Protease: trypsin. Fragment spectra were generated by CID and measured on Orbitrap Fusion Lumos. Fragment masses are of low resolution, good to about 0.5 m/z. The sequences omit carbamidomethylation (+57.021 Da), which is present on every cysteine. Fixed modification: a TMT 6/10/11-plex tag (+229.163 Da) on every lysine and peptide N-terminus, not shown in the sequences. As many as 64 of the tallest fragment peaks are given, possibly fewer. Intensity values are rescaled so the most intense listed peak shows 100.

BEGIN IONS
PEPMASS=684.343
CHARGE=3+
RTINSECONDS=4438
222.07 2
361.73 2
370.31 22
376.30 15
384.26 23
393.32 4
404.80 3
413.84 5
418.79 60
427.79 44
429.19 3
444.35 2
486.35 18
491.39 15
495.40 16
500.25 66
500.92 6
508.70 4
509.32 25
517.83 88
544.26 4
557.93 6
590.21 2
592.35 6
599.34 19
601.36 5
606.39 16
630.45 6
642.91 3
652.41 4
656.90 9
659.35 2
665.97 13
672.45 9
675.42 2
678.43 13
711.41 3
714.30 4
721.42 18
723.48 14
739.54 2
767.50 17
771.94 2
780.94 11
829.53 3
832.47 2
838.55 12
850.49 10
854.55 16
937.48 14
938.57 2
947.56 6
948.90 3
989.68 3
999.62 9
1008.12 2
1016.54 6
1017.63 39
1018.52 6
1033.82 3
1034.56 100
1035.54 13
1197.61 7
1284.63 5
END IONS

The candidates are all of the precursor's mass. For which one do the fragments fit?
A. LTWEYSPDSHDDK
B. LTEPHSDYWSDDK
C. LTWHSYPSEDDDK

Select C (LTWHSYPSEDDDK). Counting the matched b and y ions gives 10 for A, 9 for B and 27 for C.

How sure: 99%
Identified fragments: y1 at 376.30 | b4++ at 384.26 | b5-H2O++ at 418.79 | b5++ at 427.79 | b2 at 444.35 | y2 at 491.39 | b6-H2O++ at 500.25 | y7++ at 517.83 | b7++ at 557.93 | b8-H2O++ at 592.35 | y8++ at 599.34 | b8++ at 601.36 | y3 at 606.39 | b3 at 630.45 | y9++ at 642.91 | b9-H2O++ at 656.90 | b9++ at 665.97 | precursor-H2O+++ at 678.43 | y10++ at 711.41 | y4 at 721.42 | b10++ at 723.48 | a4 at 739.54 | b4 at 767.50 | b11-H2O++ at 771.94 | b11++ at 780.94 | b12-H2O++ at 829.53 | y5-H2O at 832.47 | b12++ at 838.55 | y5 at 850.49 | b5 at 854.55 | y6 at 937.48 | y6 M+1 at 938.57 | b6-H2O at 999.62 | y7-H2O at 1016.54 | b6 at 1017.63 | b6 M+1 at 1018.52 | y7 at 1034.56 | y7 M+1 at 1035.54 | y8 at 1197.61 | y9 at 1284.63